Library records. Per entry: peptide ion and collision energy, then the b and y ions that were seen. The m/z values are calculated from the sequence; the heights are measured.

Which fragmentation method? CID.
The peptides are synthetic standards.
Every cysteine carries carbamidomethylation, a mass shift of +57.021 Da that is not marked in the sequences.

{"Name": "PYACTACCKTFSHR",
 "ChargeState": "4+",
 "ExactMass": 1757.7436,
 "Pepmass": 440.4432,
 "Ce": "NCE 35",
 "peak_mz": [175.119, 200.109, 261.123, 273.643, 312.178, 324.167, 332.160, 365.832, 388.214, 389.511, 399.210, 423.194, 468.229, 476.537, 492.191, 500.216, 528.885, 546.278, 548.245, 554.571, 583.763, 593.239, 607.244, 634.287, 647.326, 664.276, 714.302],
 "rel": [3, 2, 5, 3, 5, 11, 7, 10, 2, 3, 10, 4, 15, 4, 5, 8, 2, 6, 100, 7, 21, 12, 4, 11, 4, 3, 4],
 "ion": ["y1", "y3^2+", "b2", "y4^2+", "y2", "y5^2+", "b3", "y8^3+", "y6^2+", "y9^3+", "y3", "y10^3+", "y7^2+", "y11^3+", "b4", "y12^3+", "b13^3+", "y4", "y8^2+", "y13^3+", "y9^2+", "b5", "b10^2+", "y10^2+", "y5", "b6", "y11^2+"]}

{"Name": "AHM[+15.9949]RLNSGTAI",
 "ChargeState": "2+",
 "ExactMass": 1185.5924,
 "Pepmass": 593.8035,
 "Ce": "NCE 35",
 "peak_mz": [209.103, 442.214, 448.240, 492.738, 512.240, 528.256, 558.285, 562.283, 625.324, 739.367, 831.468, 978.504],
 "rel": [8, 5, 5, 16, 5, 100, 16, 24, 8, 8, 3, 16],
 "ion": ["b2", "b8^2+", "y5", "b9^2+", "b4", "b10^2+", "y10^2+", "y6", "b5", "b6", "y8", "y9"]}

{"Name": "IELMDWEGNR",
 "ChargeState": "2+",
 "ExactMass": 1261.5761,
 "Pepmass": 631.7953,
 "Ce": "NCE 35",
 "peak_mz": [243.134, 289.162, 346.183, 356.218, 475.226, 487.258, 510.732, 575.253, 602.285, 661.305, 776.332, 788.365, 907.373, 917.407, 974.429, 1020.457, 1088.472, 1149.499],
 "rel": [46, 2, 25, 33, 26, 12, 38, 9, 20, 38, 71, 14, 60, 16, 3, 100, 4, 4],
 "ion": ["b2", "y2", "y3", "b3", "y4", "b4", "y8^2+", "y9^2+", "b5", "y5", "y6", "b6", "y7", "b7", "b8", "y8", "b9", "y9"]}

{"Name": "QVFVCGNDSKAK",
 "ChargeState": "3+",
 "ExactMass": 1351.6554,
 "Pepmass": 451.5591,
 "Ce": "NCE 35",
 "peak_mz": [360.188, 433.277, 440.203, 489.737, 563.271],
 "rel": [30, 9, 100, 30, 30],
 "ion": ["y7^2+", "y4", "y8^2+", "y9^2+", "y10^2+"]}

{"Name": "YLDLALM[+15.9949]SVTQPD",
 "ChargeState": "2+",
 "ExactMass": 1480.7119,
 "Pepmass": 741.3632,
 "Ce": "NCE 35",
 "peak_mz": [231.098, 359.156, 392.182, 460.204, 505.266, 559.272, 576.303, 646.304, 689.387, 793.340, 836.422, 906.424, 923.454, 977.461, 1022.523, 1090.545, 1123.570, 1251.629],
 "rel": [39, 5, 2, 10, 5, 7, 11, 31, 18, 16, 22, 10, 6, 3, 19, 2, 9, 100],
 "ion": ["y2", "y3", "b3", "y4", "b4", "y5", "b5", "y6", "b6", "y7", "b7", "y8", "b8", "y9", "b9", "y10", "b10", "b11"]}